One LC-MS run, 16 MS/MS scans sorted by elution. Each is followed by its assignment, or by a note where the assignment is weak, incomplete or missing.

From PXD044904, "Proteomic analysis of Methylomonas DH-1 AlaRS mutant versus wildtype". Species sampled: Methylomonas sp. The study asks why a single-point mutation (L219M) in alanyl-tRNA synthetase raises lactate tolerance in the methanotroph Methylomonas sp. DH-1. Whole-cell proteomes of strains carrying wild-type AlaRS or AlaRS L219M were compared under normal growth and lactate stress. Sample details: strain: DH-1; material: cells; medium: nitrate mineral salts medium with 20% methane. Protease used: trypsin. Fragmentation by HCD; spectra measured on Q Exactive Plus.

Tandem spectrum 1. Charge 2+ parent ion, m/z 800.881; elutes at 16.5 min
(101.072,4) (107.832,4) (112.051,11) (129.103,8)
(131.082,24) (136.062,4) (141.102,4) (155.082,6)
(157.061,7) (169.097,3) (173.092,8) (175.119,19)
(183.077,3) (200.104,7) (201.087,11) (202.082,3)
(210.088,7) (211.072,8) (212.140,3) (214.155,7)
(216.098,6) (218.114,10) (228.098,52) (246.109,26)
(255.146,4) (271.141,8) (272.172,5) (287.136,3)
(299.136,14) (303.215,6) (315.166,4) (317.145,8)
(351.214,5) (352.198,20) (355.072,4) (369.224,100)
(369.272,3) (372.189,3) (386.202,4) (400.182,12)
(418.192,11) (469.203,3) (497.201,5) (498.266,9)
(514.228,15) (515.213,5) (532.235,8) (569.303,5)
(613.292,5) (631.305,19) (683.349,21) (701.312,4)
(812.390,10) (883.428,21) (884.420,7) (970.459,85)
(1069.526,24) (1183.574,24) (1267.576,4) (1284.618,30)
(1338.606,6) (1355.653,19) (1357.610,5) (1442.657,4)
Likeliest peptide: [Carbamidomethyl]-TSATNVSAENAEPPR
Probability correct: 0.70
Competing matches: -
Measured neutral mass: 1599.747 Da
Assigned peaks:
175.119 y1
272.172 y2
369.224 y3
498.266 y4
569.303 y5
683.349 y6
812.390 y7
883.428 y8
970.459 y9
1069.526 y10
1183.574 y11
1284.618 y12
1355.653 y13
246.109 b2
317.145 b3
418.192 b4
532.235 b5
631.305 b6
255.146 y2-NH3
351.214 y3-H2O
352.198 y3-NH3
228.098 b2-H2O
299.136 b3-H2O
400.182 b4-H2O
514.228 b5-H2O
515.213 b5-NH3
613.292 b6-H2O
701.312 b7-NH3
131.082 a1
218.114 a2
155.082 int(AT-H2O)
173.092 int(AT)
183.077 int(AE-H2O)
201.087 int(AE)
216.098 int(TN)
287.136 int(ATN)
315.166 int(TNV)
372.189 int(NVSA)
386.202 int(ATNV)

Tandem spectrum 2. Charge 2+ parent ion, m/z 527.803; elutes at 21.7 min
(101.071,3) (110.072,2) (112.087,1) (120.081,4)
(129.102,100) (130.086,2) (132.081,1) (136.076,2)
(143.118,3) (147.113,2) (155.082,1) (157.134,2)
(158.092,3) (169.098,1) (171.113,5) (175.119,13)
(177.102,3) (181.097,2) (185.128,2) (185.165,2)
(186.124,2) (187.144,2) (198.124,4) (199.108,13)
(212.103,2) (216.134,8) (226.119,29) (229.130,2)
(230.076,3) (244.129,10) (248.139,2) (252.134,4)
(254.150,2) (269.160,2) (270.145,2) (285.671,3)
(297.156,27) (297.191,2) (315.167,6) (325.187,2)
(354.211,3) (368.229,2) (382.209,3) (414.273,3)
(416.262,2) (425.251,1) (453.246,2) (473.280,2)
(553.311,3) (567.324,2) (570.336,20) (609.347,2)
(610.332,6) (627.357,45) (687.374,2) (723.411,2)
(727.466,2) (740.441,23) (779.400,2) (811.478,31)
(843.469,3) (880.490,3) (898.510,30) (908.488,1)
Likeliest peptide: [Carbamidomethyl]-VSALGPGGLAR
Probability correct: 0.90
Competing matches: -
Modifications: carbamidomethylation on the N-terminus; Calculated mass: 1053.5931 Da; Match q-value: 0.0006; Measured neutral mass: 1053.591 Da
Assigned peaks:
175.119 y1
416.262 y4
473.280 y5
570.336 y6
285.671 y6^2+
627.357 y7
740.441 y8
811.478 y9
898.510 y10
244.129 b2
315.167 b3
880.490 b10
158.092 y1-NH3
229.130 y2-NH3
553.311 y6-NH3
610.332 y7-NH3
723.411 y8-NH3
226.119 b2-H2O
297.156 b3-H2O
129.102 a1
216.134 a2
143.118 int(LG-CO)
155.082 int(GP)
157.134 int(AL-CO)
171.113 int(LG)
185.128 int(AL)
212.103 int(GPG)
325.187 int(LGPG)
112.087 immonium R-NH3

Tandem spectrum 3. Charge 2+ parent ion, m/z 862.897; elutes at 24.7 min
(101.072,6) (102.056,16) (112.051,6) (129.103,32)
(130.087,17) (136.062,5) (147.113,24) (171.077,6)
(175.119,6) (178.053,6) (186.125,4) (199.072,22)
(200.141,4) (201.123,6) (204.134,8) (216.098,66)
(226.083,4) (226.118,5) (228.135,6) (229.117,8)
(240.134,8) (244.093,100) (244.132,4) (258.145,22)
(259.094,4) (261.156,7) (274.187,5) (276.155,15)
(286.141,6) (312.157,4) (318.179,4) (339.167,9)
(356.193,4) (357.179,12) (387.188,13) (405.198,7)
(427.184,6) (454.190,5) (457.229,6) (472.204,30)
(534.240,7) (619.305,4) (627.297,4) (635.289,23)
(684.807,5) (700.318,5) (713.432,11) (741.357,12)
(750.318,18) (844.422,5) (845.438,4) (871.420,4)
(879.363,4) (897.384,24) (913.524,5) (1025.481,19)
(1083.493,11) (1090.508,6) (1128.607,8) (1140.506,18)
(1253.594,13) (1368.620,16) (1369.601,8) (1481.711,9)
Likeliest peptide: [Carbamidomethyl]-GELDLDKFDTEEEK
Probability correct: 0.60
Competing matches: GE[Carbamidomethyl]LDLDKFDTEEEK, probability 0.10
Positional isomers that this scan does not fully resolve.
Measured neutral mass: 1723.779 Da
Assigned peaks for the leading candidate:
147.113 y1
276.155 y2
405.198 y3
534.240 y4
635.289 y5
750.318 y6
897.384 y7
1025.481 y8
1140.506 y9
1253.594 y10
627.297 y10^2+
1368.620 y11
684.807 y11^2+
1481.711 y12
741.357 y12^2+
244.093 b2
357.179 b3
472.204 b4
700.318 b6
1090.508 b9
129.103 y1-H2O
130.087 y1-NH3
258.145 y2-H2O
387.188 y3-H2O
226.083 b2-H2O
339.167 b3-H2O
454.190 b4-H2O
216.098 a2
201.123 int(LD-CO)
229.117 int(LD)
244.132 int(DK)
259.094 int(EE)
457.229 int(LDLD)
102.056 immonium E

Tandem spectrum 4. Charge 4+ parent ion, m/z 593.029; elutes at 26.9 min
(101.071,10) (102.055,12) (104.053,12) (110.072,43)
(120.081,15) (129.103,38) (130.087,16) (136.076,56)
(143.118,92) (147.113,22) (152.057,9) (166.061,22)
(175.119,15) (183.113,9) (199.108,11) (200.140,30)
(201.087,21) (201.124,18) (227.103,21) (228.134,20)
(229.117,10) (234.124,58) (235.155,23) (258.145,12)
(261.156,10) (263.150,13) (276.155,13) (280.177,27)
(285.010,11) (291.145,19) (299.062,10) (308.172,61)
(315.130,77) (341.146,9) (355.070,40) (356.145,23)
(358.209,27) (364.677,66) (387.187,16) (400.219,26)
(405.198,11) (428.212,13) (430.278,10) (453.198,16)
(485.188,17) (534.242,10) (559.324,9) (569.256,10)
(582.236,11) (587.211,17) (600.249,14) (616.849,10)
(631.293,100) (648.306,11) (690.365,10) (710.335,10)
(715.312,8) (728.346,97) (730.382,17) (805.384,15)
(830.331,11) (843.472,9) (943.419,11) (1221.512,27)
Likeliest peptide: [Carbamidomethyl]-IHPGDAMDKDLYDLPPEEEK
Probability correct: 0.35
Competing matches: -
Measured neutral mass: 2368.087 Da
Assigned peaks:
147.113 y1
276.155 y2
405.198 y3
534.242 y4
631.293 y5
728.346 y6
364.677 y6^2+
308.172 b2
648.306 b6
569.256 b10^2+
129.103 y1-H2O
130.087 y1-NH3
258.145 y2-H2O
387.187 y3-H2O
710.335 y6-H2O
143.118 a1
280.177 a2
199.108 int(PE-CO)
201.124 int(DL-CO)
227.103 int(PE)
229.117 int(DL)
341.146 int(PGDA)
356.145 int(PEE)
453.198 int(PPEE)
485.188 int(PEEE)
582.236 int(PPEEE)
587.211 int(PGDAMD)
102.055 immonium E
104.053 immonium M
110.072 immonium H
136.076 immonium Y

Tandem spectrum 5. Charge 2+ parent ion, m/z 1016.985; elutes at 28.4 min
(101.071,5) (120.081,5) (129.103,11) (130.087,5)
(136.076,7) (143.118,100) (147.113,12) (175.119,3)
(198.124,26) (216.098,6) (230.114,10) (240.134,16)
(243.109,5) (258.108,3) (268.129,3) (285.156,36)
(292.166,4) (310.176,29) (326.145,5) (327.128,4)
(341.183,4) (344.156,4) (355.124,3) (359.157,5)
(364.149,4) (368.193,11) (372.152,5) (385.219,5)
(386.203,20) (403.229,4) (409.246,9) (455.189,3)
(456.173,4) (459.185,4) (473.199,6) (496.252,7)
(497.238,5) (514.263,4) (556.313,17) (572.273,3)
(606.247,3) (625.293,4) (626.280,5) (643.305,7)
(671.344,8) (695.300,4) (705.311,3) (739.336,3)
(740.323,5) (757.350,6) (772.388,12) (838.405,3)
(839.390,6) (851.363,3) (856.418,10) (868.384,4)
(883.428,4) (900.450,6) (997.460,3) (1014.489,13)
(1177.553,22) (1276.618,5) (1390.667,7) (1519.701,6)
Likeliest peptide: [Carbamidomethyl]-LNTQENVYNQTDFVYK
Probability correct: 0.25
Competing matches: -
Measured neutral mass: 2031.955 Da
Assigned peaks:
147.113 y1
310.176 y2
409.246 y3
556.313 y4
671.344 y5
772.388 y6
900.450 y7
1014.489 y8
1177.553 y9
1276.618 y10
1390.667 y11
1519.701 y12
285.156 b2
386.203 b3
514.263 b4
643.305 b5
757.350 b6
856.418 b7
129.103 y1-H2O
130.087 y1-NH3
292.166 y2-H2O
883.428 y7-NH3
997.460 y8-NH3
268.129 b2-NH3
368.193 b3-H2O
496.252 b4-H2O
497.238 b4-NH3
625.293 b5-H2O
626.280 b5-NH3
739.336 b6-H2O
740.323 b6-NH3
838.405 b7-H2O
839.390 b7-NH3
143.118 a1
216.098 int(NT)
230.114 int(TQ)
243.109 int(NQ)
258.108 int(QE)
326.145 int(NTQ-H2O)
344.156 int(NTQ)
359.157 int(TQE)
364.149 int(TDF)
372.152 int(QEN)
459.185 int(NQTD)
473.199 int(NTQE)
101.071 immonium Q
120.081 immonium F
136.076 immonium Y

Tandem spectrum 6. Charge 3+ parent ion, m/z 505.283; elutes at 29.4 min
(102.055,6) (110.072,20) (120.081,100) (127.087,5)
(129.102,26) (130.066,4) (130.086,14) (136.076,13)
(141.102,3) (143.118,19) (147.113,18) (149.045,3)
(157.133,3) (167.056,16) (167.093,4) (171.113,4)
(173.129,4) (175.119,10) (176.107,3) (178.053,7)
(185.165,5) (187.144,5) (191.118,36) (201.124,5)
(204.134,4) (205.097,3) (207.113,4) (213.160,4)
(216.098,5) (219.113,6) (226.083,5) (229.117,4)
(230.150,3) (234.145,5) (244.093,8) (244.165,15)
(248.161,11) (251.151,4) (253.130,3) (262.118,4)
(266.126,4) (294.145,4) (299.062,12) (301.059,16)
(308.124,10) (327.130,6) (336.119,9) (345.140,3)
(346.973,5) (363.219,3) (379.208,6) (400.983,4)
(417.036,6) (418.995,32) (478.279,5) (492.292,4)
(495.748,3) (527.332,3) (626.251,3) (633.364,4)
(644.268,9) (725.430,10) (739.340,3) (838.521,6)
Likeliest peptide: AFNETLIHQLVTK
Probability correct: 0.75
Competing matches: -
Measured neutral mass: 1512.827 Da
Assigned peaks:
147.113 y1
248.161 y2
725.430 y6
363.219 y6^2+
838.521 y7
219.113 b2
129.102 y1-H2O
130.086 y1-NH3
230.150 y2-H2O
191.118 a2
327.130 int(NET-H2O)
345.140 int(NET)
379.208 int(IHQ)
478.279 int(HQLV)
492.292 int(LIHQ)
102.055 immonium E
110.072 immonium H
120.081 immonium F

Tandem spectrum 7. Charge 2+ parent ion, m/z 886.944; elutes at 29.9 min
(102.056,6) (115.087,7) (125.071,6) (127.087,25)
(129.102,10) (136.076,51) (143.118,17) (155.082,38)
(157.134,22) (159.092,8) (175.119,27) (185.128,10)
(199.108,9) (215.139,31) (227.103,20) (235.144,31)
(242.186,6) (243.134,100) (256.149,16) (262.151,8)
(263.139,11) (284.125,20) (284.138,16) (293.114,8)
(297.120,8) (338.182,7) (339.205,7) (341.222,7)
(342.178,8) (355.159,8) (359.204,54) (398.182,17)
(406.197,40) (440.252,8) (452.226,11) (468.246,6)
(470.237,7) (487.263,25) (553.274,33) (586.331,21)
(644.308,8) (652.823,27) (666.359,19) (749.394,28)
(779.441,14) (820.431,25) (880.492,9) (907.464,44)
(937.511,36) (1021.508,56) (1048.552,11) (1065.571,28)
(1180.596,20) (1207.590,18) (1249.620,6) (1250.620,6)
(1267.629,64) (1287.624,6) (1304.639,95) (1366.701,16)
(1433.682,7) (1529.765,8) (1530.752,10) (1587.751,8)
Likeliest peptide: IEYVSDQGTLITNYR at M+1
Probability correct: 0.99
Competing matches: -
Modifications: none; Calculated mass: 1770.8788 Da; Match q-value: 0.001; Measured neutral mass: 1771.873 Da (M+1 peak)
Assigned peaks:
175.119 y1
338.182 y2
452.226 y3
553.274 y4
666.359 y5
779.441 y6
880.492 y7
937.511 y8
1065.571 y9
1180.596 y10
1267.629 y11
1366.701 y12
1529.765 y13
243.134 b2
406.197 b3
1048.552 y9-NH3
1249.620 y11-H2O
215.139 a2
235.144 int(YV-CO)
263.139 int(YV)
293.114 int(EY)
102.056 immonium E
136.076 immonium Y
1250.620 y11-H2O 13C

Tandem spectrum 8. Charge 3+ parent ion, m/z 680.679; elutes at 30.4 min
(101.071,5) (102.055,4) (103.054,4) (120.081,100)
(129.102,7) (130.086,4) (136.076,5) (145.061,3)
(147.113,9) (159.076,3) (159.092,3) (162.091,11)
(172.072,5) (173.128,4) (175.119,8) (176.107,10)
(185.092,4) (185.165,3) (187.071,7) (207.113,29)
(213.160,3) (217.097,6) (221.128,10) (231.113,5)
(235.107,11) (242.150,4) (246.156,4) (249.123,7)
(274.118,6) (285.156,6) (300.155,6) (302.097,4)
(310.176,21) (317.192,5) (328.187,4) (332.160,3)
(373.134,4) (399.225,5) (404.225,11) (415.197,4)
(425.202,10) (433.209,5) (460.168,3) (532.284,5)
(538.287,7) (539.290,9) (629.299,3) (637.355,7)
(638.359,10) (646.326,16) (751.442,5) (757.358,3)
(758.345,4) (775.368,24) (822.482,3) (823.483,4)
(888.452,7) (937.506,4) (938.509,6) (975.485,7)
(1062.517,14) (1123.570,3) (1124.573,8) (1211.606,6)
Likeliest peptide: FTTTIGNLQSSIENQSAAR at M+2
Probability correct: 0.98
Competing matches: -
Modifications: none; Calculated mass: 2037.0127 Da; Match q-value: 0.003; Measured neutral mass: 2039.015 Da (M+2 peak)
Assigned peaks:
175.119 y1
246.156 y2
317.192 y3
404.225 y4
532.284 y5
646.326 y6
775.368 y7
888.452 y8
975.485 y9
1062.517 y10
249.123 b2
629.299 y6-NH3
757.358 y7-H2O
758.345 y7-NH3
231.113 b2-H2O
332.160 b3-H2O
433.209 b4-H2O
221.128 a2
159.076 int(SA)
172.072 int(GN)
242.150 int(LQ)
285.156 int(IGN)
101.071 immonium Q
102.055 immonium E
120.081 immonium F

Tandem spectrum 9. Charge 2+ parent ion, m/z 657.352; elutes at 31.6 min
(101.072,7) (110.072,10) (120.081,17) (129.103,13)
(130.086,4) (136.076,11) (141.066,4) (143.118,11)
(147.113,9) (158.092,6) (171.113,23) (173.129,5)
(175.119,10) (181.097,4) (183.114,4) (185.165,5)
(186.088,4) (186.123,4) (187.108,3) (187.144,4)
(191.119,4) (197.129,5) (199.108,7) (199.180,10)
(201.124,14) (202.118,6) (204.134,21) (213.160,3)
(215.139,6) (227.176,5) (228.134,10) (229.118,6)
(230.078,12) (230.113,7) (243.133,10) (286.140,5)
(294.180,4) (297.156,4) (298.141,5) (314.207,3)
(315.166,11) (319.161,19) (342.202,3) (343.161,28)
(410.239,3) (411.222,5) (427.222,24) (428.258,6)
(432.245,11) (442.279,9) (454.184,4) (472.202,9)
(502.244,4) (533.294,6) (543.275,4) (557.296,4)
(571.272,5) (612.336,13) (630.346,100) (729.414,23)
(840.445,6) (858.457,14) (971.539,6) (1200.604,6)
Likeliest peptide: LGGDLEVPTLDGK
Probability correct: 0.99
Competing matches: -
Modifications: none; Calculated mass: 1312.6874 Da; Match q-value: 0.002; Measured neutral mass: 1312.689 Da
Assigned peaks:
147.113 y1
204.134 y2
319.161 y3
432.245 y4
533.294 y5
630.346 y6
729.414 y7
858.457 y8
971.539 y9
1200.604 y12
171.113 b2
228.134 b3
343.161 b4
129.103 y1-H2O
130.086 y1-NH3
186.123 y2-H2O
187.108 y2-NH3
612.336 y6-H2O
840.445 y8-H2O
143.118 a2
315.166 a4
181.097 int(PT-H2O)
187.144 int(TL-CO)
197.129 int(VP)
199.108 int(PT)
201.124 int(DL-CO)
215.139 int(TL)
229.118 int(DL)
230.078 int(GGD)
243.133 int(LE)
286.140 int(GDL)
342.202 int(LEV)
427.222 int(EVPT)

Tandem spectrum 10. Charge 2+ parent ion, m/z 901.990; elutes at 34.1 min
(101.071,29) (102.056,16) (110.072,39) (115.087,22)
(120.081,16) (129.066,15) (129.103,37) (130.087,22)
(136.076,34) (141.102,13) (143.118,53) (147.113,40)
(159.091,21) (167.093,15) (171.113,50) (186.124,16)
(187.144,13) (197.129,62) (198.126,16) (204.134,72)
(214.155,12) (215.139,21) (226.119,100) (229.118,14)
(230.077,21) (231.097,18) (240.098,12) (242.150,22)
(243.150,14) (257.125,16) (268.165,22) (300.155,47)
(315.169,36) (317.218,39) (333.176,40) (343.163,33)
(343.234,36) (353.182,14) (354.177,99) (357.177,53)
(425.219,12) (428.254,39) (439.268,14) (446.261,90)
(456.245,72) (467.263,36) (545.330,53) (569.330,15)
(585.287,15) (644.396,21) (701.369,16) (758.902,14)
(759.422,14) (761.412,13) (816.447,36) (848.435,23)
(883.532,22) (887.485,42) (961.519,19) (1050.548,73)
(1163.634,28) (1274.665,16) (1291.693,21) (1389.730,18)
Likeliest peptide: ITAPQQIYAGDVVELGK at M+1
Probability correct: 0.99
Competing matches: -
Modifications: none; Calculated mass: 1800.9622 Da; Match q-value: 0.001; Measured neutral mass: 1801.965 Da (M+1 peak)
Assigned peaks:
147.113 y1
204.134 y2
317.218 y3
446.261 y4
545.330 y5
644.396 y6
759.422 y7
816.447 y8
887.485 y9
1050.548 y10
1163.634 y11
1291.693 y12
758.902 y14^2+
215.139 b2
129.103 y1-H2O
130.087 y1-NH3
186.124 y2-H2O
428.254 y4-H2O
1274.665 y12-NH3
701.369 y13-H2O^2+
197.129 b2-H2O
268.165 b3-H2O
187.144 a2
300.155 int(ELG)
343.163 int(AGDV)
354.177 int(PQQ)
467.263 int(PQQI)
101.071 immonium Q
102.056 immonium E
136.076 immonium Y

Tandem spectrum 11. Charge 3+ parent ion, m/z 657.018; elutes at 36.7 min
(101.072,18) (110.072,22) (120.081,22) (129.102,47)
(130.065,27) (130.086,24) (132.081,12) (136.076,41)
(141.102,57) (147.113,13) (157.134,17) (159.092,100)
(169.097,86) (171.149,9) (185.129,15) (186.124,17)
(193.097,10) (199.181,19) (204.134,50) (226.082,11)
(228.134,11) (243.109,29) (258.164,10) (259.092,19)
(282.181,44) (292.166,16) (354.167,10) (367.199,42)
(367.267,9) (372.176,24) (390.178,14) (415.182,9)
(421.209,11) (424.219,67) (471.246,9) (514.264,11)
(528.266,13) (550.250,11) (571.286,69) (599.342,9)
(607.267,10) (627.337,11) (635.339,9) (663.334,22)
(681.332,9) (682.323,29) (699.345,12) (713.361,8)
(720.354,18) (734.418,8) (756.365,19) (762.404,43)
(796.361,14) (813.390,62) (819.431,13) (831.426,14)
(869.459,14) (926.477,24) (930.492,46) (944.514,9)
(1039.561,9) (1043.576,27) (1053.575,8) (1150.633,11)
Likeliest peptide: not identified
Measured neutral mass: 1968.032 Da

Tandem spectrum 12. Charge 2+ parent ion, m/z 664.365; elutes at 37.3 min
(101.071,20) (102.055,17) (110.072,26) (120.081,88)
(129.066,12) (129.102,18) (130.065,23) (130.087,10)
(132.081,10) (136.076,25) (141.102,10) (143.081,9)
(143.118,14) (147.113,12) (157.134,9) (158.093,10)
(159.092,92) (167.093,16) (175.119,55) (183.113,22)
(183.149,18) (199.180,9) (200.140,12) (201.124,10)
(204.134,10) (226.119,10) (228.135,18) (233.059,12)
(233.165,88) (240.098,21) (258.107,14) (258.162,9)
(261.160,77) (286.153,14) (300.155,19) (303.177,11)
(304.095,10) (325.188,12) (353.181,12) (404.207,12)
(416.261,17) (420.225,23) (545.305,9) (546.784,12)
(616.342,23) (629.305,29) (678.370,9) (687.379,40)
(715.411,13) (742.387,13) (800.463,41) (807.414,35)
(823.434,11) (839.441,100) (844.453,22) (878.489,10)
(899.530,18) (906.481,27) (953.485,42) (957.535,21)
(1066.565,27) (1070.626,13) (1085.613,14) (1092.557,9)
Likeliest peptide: EQLLEE[Carbamidomethyl]LIQR
Probability correct: 0.70
Competing matches: -
Measured neutral mass: 1326.715 Da
Assigned peaks:
175.119 y1
303.177 y2
416.261 y3
715.411 y5
844.453 y6
957.535 y7
1070.626 y8
258.107 b2
158.093 y1-NH3
286.153 y2-NH3
240.098 b2-H2O
353.181 b3-H2O
102.055 a1
101.071 immonium Q

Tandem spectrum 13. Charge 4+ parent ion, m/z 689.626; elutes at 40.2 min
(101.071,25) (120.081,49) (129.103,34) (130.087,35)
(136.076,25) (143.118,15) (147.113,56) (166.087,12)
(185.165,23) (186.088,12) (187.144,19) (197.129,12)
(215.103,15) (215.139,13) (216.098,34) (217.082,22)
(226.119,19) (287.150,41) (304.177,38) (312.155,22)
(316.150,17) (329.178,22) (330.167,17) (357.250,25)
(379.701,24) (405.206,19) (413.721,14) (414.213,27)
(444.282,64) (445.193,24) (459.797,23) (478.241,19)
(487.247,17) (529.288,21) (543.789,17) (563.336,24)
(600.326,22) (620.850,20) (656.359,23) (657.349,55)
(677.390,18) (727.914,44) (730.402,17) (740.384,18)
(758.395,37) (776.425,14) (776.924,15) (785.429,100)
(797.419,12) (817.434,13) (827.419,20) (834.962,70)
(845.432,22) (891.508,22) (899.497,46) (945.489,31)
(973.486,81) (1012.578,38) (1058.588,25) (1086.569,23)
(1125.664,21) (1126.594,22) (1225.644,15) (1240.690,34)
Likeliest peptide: FRPQAGTSQLVDTLDLLSRPDSPLK at M+1
Probability correct: 0.99
Competing matches: -
Modifications: none; Calculated mass: 2753.4712 Da; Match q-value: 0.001; Measured neutral mass: 2754.475 Da (M+1 peak)
Assigned peaks:
147.113 y1
357.250 y3
444.282 y4
656.359 y6
899.497 y8
1012.578 y9
1125.664 y10
563.336 y10^2+
1240.690 y11
620.850 y11^2+
677.390 y12^2+
727.914 y13^2+
785.429 y14^2+
834.962 y15^2+
891.508 y16^2+
304.177 b2
529.288 b4
600.326 b5
657.349 b6
329.178 b6^2+
758.395 b7
379.701 b7^2+
845.432 b8
973.486 b9
487.247 b9^2+
1086.569 b10
543.789 b10^2+
129.103 y1-H2O
130.087 y1-NH3
776.425 y14-H2O^2+
287.150 b2-NH3
740.384 b7-H2O
827.419 b8-H2O
414.213 b8-H2O^2+
478.241 b9-H2O^2+
730.402 a7
817.434 a8
945.489 a9
187.144 int(TL-CO)
197.129 int(TL-H2O)
215.103 int(VD)
215.139 int(TL)
216.098 int(SQ)
217.082 int(DT)
226.119 int(PQ)
312.155 int(DTL-H2O)
316.150 int(VDT)
330.167 int(DTL)
445.193 int(DTLD)
101.071 immonium Q
120.081 immonium F
776.924 y14-H2O^2+ 13C

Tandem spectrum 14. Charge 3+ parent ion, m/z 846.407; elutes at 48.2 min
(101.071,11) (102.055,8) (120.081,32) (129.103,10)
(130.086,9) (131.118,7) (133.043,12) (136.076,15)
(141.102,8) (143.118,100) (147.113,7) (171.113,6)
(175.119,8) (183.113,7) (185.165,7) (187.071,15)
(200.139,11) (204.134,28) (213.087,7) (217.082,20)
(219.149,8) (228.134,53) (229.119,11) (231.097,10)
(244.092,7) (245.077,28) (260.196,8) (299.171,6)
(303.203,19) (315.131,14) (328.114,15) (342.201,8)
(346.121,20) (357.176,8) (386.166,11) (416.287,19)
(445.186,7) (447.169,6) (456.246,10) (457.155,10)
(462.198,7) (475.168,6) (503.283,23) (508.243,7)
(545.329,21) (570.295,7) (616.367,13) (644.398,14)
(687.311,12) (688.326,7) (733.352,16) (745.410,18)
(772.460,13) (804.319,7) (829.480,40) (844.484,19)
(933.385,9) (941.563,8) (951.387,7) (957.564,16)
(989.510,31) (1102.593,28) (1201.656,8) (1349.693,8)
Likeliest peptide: unassigned
Measured neutral mass: 2536.199 Da

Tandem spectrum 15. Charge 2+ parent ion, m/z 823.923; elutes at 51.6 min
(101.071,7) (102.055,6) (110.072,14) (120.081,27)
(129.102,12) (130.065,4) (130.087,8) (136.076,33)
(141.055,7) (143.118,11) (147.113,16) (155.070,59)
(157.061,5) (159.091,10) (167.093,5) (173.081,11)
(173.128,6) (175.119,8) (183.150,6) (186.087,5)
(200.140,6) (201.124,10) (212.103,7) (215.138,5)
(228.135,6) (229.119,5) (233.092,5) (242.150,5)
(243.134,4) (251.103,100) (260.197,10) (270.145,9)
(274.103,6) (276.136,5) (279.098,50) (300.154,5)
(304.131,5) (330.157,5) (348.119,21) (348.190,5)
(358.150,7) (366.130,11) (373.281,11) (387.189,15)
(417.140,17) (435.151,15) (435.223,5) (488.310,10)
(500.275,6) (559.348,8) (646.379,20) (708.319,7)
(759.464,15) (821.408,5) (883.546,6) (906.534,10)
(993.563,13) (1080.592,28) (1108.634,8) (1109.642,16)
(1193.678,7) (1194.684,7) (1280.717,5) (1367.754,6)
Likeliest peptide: DYSSLSSFLSADLIK at M+1
Probability correct: 0.99
Competing matches: -
Modifications: none; Calculated mass: 1644.8247 Da; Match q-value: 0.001; Measured neutral mass: 1645.831 Da (M+1 peak)
Assigned peaks:
147.113 y1
260.197 y2
373.281 y3
488.310 y4
559.348 y5
646.379 y6
759.464 y7
906.534 y8
993.563 y9
1080.592 y10
1193.678 y11
1280.717 y12
1367.754 y13
279.098 b2
366.130 b3
129.102 y1-H2O
130.087 y1-NH3
348.119 b3-H2O
435.151 b4-H2O
251.103 a2
173.128 int(SL-CO)
201.124 int(SL)
229.119 int(DL)
274.103 int(SAD)
300.154 int(ADL)
348.190 int(SFL)
387.189 int(LSAD)
435.223 int(LSSF)
120.081 immonium F
136.076 immonium Y
1194.684 y11 13C

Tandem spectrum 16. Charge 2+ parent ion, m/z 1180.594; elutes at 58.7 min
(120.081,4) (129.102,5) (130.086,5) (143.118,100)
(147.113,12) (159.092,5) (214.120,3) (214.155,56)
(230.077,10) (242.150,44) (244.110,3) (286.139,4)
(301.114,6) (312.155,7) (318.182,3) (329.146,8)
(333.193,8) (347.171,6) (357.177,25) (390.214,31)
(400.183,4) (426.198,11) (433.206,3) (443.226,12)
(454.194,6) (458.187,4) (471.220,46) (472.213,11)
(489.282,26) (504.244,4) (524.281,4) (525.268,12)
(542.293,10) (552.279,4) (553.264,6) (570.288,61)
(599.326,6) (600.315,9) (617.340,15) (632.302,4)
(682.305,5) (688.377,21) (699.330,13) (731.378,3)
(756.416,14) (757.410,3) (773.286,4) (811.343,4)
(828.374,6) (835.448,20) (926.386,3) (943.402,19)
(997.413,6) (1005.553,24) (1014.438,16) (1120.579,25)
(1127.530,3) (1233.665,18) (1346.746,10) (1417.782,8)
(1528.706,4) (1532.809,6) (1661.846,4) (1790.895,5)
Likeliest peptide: [Carbamidomethyl]-LADNVEEDALIDGLFAQVGWK
Probability correct: 0.55
Competing matches: -
Measured neutral mass: 2359.173 Da
Assigned peaks:
147.113 y1
333.193 y2
390.214 y3
489.282 y4
617.340 y5
688.377 y6
835.448 y7
1005.553 y9
1120.579 y10
1233.665 y11
1346.746 y12
1417.782 y13
1532.809 y14
1661.846 y15
1790.895 y16
242.150 b2
357.177 b3
471.220 b4
570.288 b5
699.330 b6
828.374 b7
943.402 b8
1014.438 b9
1127.530 b10
129.102 y1-H2O
130.086 y1-NH3
600.315 y5-NH3
454.194 b4-NH3
552.279 b5-H2O
553.264 b5-NH3
682.305 b6-NH3
811.343 b7-NH3
997.413 b9-NH3
143.118 a1
214.155 a2
443.226 a4
542.293 a5
214.120 int(NV)
230.077 int(DN)
244.110 int(GW)
286.139 int(IDG)
301.114 int(ADN)
318.182 int(GLF)
329.146 int(DNV)
347.171 int(FAQ)
400.183 int(ADNV)
433.206 int(DGLF)
458.187 int(DNVE)
120.081 immonium F
159.092 immonium W